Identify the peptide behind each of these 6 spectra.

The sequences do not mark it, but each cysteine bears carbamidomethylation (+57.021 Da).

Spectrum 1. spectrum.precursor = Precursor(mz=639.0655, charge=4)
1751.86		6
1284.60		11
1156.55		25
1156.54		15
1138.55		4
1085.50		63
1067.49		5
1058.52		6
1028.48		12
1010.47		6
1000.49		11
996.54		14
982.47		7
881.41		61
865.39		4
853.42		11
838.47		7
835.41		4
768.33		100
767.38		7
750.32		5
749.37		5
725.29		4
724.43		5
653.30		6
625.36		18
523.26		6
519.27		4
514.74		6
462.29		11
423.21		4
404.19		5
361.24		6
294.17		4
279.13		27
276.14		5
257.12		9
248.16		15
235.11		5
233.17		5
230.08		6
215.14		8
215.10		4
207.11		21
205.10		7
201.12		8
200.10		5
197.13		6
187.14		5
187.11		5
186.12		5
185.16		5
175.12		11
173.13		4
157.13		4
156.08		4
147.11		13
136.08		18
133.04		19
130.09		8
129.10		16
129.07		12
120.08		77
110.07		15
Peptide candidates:
1. RHETEDLFGAQICGTNVYTITK (99%)
Precursor error: -0.0 ppm
Share of listed intensity explained: 76%
Bond coverage: 17 of 21
Fragment annotation:
1751.86		6 [?]
1284.60		11 [b11]
1156.55		25 [?]
1156.54		15 [b10]
1138.55		4 [?]
1085.50		63 [b9]
1067.49		5 [b9-H2O]
1058.52		6 [?]
1028.48		12 [b8]
1010.47		6 [b8-H2O]
1000.49		11 [a8]
996.54		14 [y9]
982.47		7 [?]
881.41		61 [b7]
865.39		4 [?]
853.42		11 [a7]
838.47		7 [y7]
835.41		4 [?]
768.33		100 [b6]
767.38		7 [?]
750.32		5 [b6-H2O]
749.37		5 [?]
725.29		4 [?]
724.43		5 [y6]
653.30		6 [b5]
625.36		18 [y5]
523.26		6 [?]
519.27		4 [?]
514.74		6 [b8^2]
462.29		11 [y4]
423.21		4 [b3]
404.19		5 [internal FGAQ]
361.24		6 [y3]
294.17		4 [b2]
279.13		27 [?]
276.14		5 [internal FGA]
257.12		9 [internal GAQ]
248.16		15 [y2]
235.11		5 [?]
233.17		5 [?]
230.08		6 [?]
215.14		8 [internal TI]
215.10		4 [?]
207.11		21 [?]
205.10		7 [internal FG]
201.12		8 [?]
200.10		5 [internal AQ]
197.13		6 [internal TI-H2O]
187.14		5 [internal TI-CO]
187.11		5 [?]
186.12		5 [?]
185.16		5 [?]
175.12		11 [?]
173.13		4 [?]
157.13		4 [?]
156.08		4 [?]
147.11		13 [y1]
136.08		18 [Imm-Y]
133.04		19 [Imm-C(cam)]
130.09		8 [y1-NH3]
129.10		16 [y1-H2O]
129.07		12 [internal GA]
120.08		77 [Imm-F]
110.07		15 [Imm-H]

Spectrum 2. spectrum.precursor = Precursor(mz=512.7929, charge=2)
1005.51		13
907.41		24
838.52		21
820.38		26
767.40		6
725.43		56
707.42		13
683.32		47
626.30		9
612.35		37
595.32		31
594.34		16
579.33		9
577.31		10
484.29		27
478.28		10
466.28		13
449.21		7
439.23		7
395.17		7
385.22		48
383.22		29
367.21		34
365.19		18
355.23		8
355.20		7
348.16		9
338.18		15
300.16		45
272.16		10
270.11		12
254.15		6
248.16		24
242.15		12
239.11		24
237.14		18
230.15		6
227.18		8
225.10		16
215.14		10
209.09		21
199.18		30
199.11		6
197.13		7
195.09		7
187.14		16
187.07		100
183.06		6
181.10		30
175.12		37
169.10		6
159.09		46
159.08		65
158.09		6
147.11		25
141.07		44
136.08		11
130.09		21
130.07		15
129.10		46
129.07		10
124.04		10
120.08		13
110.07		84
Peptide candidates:
1. GELLQVHTK (99%)
Precursor error: -0.0 ppm
Share of listed intensity explained: 60%
Bond coverage: 7 of 8
Fragment annotation:
1005.51		13 [?]
907.41		24 [?]
838.52		21 [y7]
820.38		26 [?]
767.40		6 [?]
725.43		56 [y6]
707.42		13 [y6-H2O]
683.32		47 [?]
626.30		9 [?]
612.35		37 [y5]
595.32		31 [y5-NH3]
594.34		16 [y5-H2O]
579.33		9 [?]
577.31		10 [?]
484.29		27 [y4]
478.28		10 [internal LQVH]
466.28		13 [?]
449.21		7 [?]
439.23		7 [?]
395.17		7 [?]
385.22		48 [y3]
383.22		29 [?]
367.21		34 [y3-H2O]
365.19		18 [internal QVH]
355.23		8 [internal LLQ]
355.20		7 [?]
348.16		9 [?]
338.18		15 [internal VHT]
300.16		45 [b3]
272.16		10 [a3]
270.11		12 [?]
254.15		6 [?]
248.16		24 [y2]
242.15		12 [internal LQ]
239.11		24 [internal HT]
237.14		18 [internal VH]
230.15		6 [y2-H2O]
227.18		8 [internal LL]
225.10		16 [?]
215.14		10 [?]
209.09		21 [?]
199.18		30 [internal LL-CO]
199.11		6 [?]
197.13		7 [?]
195.09		7 [?]
187.14		16 [?]
187.07		100 [b2]
183.06		6 [?]
181.10		30 [?]
175.12		37 [?]
169.10		6 [?]
159.09		46 [?]
159.08		65 [a2]
158.09		6 [?]
147.11		25 [y1]
141.07		44 [?]
136.08		11 [?]
130.09		21 [y1-NH3]
130.07		15 [?]
129.10		46 [y1-H2O]
129.07		10 [?]
124.04		10 [?]
120.08		13 [?]
110.07		84 [Imm-H]

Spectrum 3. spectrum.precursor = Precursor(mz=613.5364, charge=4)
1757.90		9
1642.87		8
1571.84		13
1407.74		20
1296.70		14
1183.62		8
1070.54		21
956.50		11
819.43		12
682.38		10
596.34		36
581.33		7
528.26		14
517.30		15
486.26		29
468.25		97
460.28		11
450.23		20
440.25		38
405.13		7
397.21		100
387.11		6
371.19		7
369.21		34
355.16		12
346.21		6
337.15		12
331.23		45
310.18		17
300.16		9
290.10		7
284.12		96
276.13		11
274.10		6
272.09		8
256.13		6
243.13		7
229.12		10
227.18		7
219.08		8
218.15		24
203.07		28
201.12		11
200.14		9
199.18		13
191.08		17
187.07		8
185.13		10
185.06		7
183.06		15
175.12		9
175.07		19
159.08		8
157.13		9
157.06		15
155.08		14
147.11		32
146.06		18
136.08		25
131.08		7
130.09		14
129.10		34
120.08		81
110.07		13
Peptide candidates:
1. MSDSDSADAFQLINHHTGTLYK (99%)
Precursor error: -0.3 ppm
Share of listed intensity explained: 32%
Bond coverage: 13 of 21
Fragment annotation:
1757.90		9 [y15]
1642.87		8 [y14]
1571.84		13 [y13]
1407.74		20 [y12-NH3]
1296.70		14 [y11]
1183.62		8 [y10]
1070.54		21 [y9]
956.50		11 [y8]
819.43		12 [y7]
682.38		10 [y6]
596.34		36 [?]
581.33		7 [y5]
528.26		14 [?]
517.30		15 [?]
486.26		29 [?]
468.25		97 [?]
460.28		11 [?]
450.23		20 [?]
440.25		38 [?]
405.13		7 [internal SDSD]
397.21		100 [?]
387.11		6 [?]
371.19		7 [?]
369.21		34 [?]
355.16		12 [?]
346.21		6 [?]
337.15		12 [?]
331.23		45 [?]
310.18		17 [y2]
300.16		9 [?]
290.10		7 [internal SDS]
284.12		96 [?]
276.13		11 [?]
274.10		6 [internal DSA]
272.09		8 [internal SDS-H2O]
256.13		6 [?]
243.13		7 [?]
229.12		10 [?]
227.18		7 [?]
219.08		8 [b2]
218.15		24 [?]
203.07		28 [?]
201.12		11 [?]
200.14		9 [?]
199.18		13 [?]
191.08		17 [a2]
187.07		8 [?]
185.13		10 [?]
185.06		7 [?]
183.06		15 [?]
175.12		9 [?]
175.07		19 [?]
159.08		8 [?]
157.13		9 [?]
157.06		15 [?]
155.08		14 [?]
147.11		32 [y1]
146.06		18 [?]
136.08		25 [Imm-Y]
131.08		7 [?]
130.09		14 [y1-NH3]
129.10		34 [y1-H2O]
120.08		81 [Imm-F]
110.07		13 [Imm-H]

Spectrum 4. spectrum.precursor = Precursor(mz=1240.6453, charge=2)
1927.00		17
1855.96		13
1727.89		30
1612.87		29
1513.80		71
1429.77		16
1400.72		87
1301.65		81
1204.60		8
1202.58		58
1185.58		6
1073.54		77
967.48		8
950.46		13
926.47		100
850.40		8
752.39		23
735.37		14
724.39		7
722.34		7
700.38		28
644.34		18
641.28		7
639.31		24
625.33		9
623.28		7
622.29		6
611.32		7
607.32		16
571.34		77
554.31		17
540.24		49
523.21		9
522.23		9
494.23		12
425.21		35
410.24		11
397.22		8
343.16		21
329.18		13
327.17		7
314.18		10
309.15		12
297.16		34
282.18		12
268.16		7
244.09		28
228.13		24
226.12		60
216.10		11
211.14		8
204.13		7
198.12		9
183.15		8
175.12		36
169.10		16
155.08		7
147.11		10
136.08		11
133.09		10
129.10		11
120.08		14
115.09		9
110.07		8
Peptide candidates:
1. LNTPQAQDVIVVEFPEEPLWR (99%)
Precursor error: +0.5 ppm
Share of listed intensity explained: 80%
Bond coverage: 15 of 20
Fragment annotation:
1927.00		17 [y16]
1855.96		13 [y15]
1727.89		30 [y14]
1612.87		29 [y13]
1513.80		71 [y12]
1429.77		16 [?]
1400.72		87 [y11]
1301.65		81 [y10]
1204.60		8 [?]
1202.58		58 [y9]
1185.58		6 [?]
1073.54		77 [y8]
967.48		8 [b9]
950.46		13 [b9-NH3]
926.47		100 [y7]
850.40		8 [b8-H2O]
752.39		23 [?]
735.37		14 [?]
724.39		7 [?]
722.34		7 [?]
700.38		28 [y5]
644.34		18 [?]
641.28		7 [?]
639.31		24 [internal PQAQDV]
625.33		9 [b6]
623.28		7 [?]
622.29		6 [?]
611.32		7 [?]
607.32		16 [b6-H2O]
571.34		77 [y4]
554.31		17 [y4-NH3]
540.24		49 [internal PQAQD]
523.21		9 [?]
522.23		9 [?]
494.23		12 [?]
425.21		35 [internal PQAQ]
410.24		11 [?]
397.22		8 [internal PLW]
343.16		21 [internal QDV]
329.18		13 [b3]
327.17		7 [internal TPQ]
314.18		10 [?]
309.15		12 [internal TPQ-H2O]
297.16		34 [internal PQA]
282.18		12 [?]
268.16		7 [?]
244.09		28 [internal QD]
228.13		24 [b2]
226.12		60 [internal PQ]
216.10		11 [internal NT]
211.14		8 [internal PL]
204.13		7 [?]
198.12		9 [internal PQ-CO]
183.15		8 [internal PL-CO]
175.12		36 [y1]
169.10		16 [?]
155.08		7 [?]
147.11		10 [?]
136.08		11 [?]
133.09		10 [?]
129.10		11 [?]
120.08		14 [Imm-F]
115.09		9 [?]
110.07		8 [?]

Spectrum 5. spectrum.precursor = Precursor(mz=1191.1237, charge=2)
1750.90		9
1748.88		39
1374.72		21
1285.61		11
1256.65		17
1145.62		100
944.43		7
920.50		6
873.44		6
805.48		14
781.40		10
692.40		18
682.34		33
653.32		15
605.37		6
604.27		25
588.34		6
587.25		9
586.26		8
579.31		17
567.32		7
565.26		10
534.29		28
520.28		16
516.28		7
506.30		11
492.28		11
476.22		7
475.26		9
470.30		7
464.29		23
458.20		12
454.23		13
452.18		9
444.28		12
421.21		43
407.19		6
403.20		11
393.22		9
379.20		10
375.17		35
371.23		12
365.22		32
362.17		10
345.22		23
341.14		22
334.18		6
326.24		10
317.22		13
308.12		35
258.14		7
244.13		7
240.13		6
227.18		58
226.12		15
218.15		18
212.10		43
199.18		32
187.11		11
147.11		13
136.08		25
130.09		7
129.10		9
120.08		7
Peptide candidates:
1. ILVSGYPNYTQPQDILDVFAK (99%)
Precursor error: +0.6 ppm
Share of listed intensity explained: 69%
Bond coverage: 14 of 20
Fragment annotation:
1750.90		9 [?]
1748.88		39 [y15]
1374.72		21 [y12]
1285.61		11 [?]
1256.65		17 [y11-NH3]
1145.62		100 [y10]
944.43		7 [?]
920.50		6 [y8]
873.44		6 [?]
805.48		14 [y7]
781.40		10 [?]
692.40		18 [y6]
682.34		33 [internal PQDILD]
653.32		15 [?]
605.37		6 [?]
604.27		25 [internal PNYTQ]
588.34		6 [?]
587.25		9 [?]
586.26		8 [?]
579.31		17 [y5]
567.32		7 [internal PQDIL]
565.26		10 [?]
534.29		28 [?]
520.28		16 [?]
516.28		7 [?]
506.30		11 [?]
492.28		11 [?]
476.22		7 [internal PNYT]
475.26		9 [internal LDVF]
470.30		7 [b5]
464.29		23 [y4]
458.20		12 [?]
454.23		13 [internal PQDI]
452.18		9 [?]
444.28		12 [?]
421.21		43 [?]
407.19		6 [internal VSGY]
403.20		11 [?]
393.22		9 [?]
379.20		10 [?]
375.17		35 [internal YPN]
371.23		12 [?]
365.22		32 [y3]
362.17		10 [internal DVF]
345.22		23 [?]
341.14		22 [internal PQD]
334.18		6 [?]
326.24		10 [b3]
317.22		13 [?]
308.12		35 [internal SGY]
258.14		7 [?]
244.13		7 [internal VSG]
240.13		6 [?]
227.18		58 [b2]
226.12		15 [internal QP]
218.15		18 [y2]
212.10		43 [internal PN]
199.18		32 [a2]
187.11		11 [internal VS]
147.11		13 [y1]
136.08		25 [Imm-Y]
130.09		7 [y1-NH3]
129.10		9 [y1-H2O]
120.08		7 [Imm-F]

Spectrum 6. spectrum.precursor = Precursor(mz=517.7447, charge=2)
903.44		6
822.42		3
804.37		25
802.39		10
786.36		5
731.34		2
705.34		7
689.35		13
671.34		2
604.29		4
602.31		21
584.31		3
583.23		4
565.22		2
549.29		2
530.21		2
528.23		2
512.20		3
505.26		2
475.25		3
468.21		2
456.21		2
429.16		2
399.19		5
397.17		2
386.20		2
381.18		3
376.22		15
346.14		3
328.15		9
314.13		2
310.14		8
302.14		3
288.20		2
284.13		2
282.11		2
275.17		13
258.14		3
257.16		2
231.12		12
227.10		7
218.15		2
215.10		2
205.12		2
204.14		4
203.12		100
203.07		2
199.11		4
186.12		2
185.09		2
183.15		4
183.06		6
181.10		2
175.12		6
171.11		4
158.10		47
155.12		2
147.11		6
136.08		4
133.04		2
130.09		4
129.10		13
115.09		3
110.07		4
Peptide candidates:
1. MVDSPETAGK (99%)
Precursor error: -0.2 ppm
Share of listed intensity explained: 67%
Bond coverage: 9 of 9
Fragment annotation:
903.44		6 [y9]
822.42		3 [?]
804.37		25 [y8]
802.39		10 [?]
786.36		5 [y8-H2O]
731.34		2 [?]
705.34		7 [?]
689.35		13 [y7]
671.34		2 [y7-H2O]
604.29		4 [?]
602.31		21 [y6]
584.31		3 [?]
583.23		4 [?]
565.22		2 [?]
549.29		2 [?]
530.21		2 [?]
528.23		2 [?]
512.20		3 [?]
505.26		2 [y5]
475.25		3 [?]
468.21		2 [?]
456.21		2 [internal PETAG]
429.16		2 [internal DSPE]
399.19		5 [internal VDSP]
397.17		2 [?]
386.20		2 [?]
381.18		3 [?]
376.22		15 [y4]
346.14		3 [b3]
328.15		9 [internal PET]
314.13		2 [internal SPE]
310.14		8 [internal PET-H2O]
302.14		3 [internal VDS]
288.20		2 [?]
284.13		2 [internal VDS-H2O]
282.11		2 [?]
275.17		13 [y3]
258.14		3 [y3-NH3]
257.16		2 [y3-H2O]
231.12		12 [b2]
227.10		7 [internal PE]
218.15		2 [?]
215.10		2 [internal VD]
205.12		2 [?]
204.14		4 [y2]
203.12		100 [a2]
203.07		2 [?]
199.11		4 [internal PE-CO]
186.12		2 [y2-H2O]
185.09		2 [internal SP]
183.15		4 [?]
183.06		6 [?]
181.10		2 [?]
175.12		6 [?]
171.11		4 [?]
158.10		47 [?]
155.12		2 [?]
147.11		6 [y1]
136.08		4 [?]
133.04		2 [?]
130.09		4 [y1-NH3]
129.10		13 [y1-H2O]
115.09		3 [?]
110.07		4 [?]

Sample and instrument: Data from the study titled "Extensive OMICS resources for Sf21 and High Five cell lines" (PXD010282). The study's record names Spodoptera frugiperda and Trichoplusia ni. The protein sample was treated with trypsin for digestion. The software merged each recognised isotope cluster into one peak at charge 1.